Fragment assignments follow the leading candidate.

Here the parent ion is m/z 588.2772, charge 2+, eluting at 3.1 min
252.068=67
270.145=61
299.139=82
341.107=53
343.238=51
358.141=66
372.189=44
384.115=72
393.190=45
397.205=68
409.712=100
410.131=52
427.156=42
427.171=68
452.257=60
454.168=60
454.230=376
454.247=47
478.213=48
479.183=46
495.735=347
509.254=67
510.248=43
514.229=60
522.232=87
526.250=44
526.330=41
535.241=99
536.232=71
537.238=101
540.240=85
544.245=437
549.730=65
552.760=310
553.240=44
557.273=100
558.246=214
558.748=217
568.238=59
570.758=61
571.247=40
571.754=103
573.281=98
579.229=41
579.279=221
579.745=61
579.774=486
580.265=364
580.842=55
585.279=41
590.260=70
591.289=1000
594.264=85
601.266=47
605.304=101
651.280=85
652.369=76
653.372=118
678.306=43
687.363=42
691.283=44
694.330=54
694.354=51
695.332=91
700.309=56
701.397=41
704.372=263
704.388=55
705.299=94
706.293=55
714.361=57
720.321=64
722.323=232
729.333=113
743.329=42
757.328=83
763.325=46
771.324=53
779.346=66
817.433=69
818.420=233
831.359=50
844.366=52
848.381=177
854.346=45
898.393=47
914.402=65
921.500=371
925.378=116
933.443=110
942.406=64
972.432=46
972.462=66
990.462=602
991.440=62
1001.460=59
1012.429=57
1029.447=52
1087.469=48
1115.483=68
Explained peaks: 341.107 (b4-17), 358.141 (b4), 397.205 (y3), 409.712 (y7^2), 454.168 (b5-18), 454.230 (y4), 495.735 (y9^2), 544.245 (y10-17^2), 552.760 (y10^2), 568.238 (b6-17), 573.281 (y5-18), 579.279 (parent-18^2), 591.289 (y5), 694.330 (a7), 704.372 (y6), 705.299 (b7-17), 722.323 (b7), 779.346 (b8), 818.420 (y7), 925.378 (b9-17), 933.443 (y8), 942.406 (b9), 972.462 (y9-18), 990.462 (y9), 1029.447 (b10), 1087.469 (y10-17)
Peptide: ANGDNLHGYSK - secure, 99%
Mods: none | Precursor mass error: +2.7 ppm | Explained intensity: 46% | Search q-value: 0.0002 | Measured neutral mass: 1174.540 Da

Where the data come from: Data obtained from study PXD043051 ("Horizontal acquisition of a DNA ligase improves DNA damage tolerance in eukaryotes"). The material is from Adineta vaga. Conditions of this sample: material: whole animal soluble protein extract. Enzyme used for proteolysis: trypsin. Acquisition was done on timsTOF Pro.